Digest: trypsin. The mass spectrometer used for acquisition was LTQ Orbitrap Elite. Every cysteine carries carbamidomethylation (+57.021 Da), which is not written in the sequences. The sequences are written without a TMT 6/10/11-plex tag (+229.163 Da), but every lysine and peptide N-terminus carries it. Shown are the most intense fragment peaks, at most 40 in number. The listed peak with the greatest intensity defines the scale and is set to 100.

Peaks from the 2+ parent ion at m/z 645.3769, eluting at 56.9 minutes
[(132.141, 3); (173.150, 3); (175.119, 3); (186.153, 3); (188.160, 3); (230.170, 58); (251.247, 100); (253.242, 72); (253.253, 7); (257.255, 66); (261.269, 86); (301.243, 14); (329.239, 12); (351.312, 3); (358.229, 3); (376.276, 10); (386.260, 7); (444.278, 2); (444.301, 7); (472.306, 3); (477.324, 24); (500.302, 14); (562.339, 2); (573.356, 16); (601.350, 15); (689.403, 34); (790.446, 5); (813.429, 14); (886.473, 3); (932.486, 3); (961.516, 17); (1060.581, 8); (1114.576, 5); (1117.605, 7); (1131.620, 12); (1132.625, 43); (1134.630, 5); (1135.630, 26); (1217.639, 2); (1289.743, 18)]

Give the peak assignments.
230.17 cleaved tag; 301.24 a_1; 329.24 b_1; 376.28 y_1; 386.26 b_2; 472.31 a_3; 477.32 y_2; 500.30 b_3; 573.36 a_4; 601.35 b_4; 689.40 y_4; 790.45 y_5; 813.43 b_6; 961.52 y_7; 1289.74 precursor

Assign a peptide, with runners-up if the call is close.
VGNTPDTK [99%]

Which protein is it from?
Pre-mRNA branch site protein p14 (MGAL_10B069402, A0A8B6CTL2), residues 49 to 56.

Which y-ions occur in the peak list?
y1, y2, y4, y5 and y7.

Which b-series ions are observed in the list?
b1, b2, b3, b4 and b6.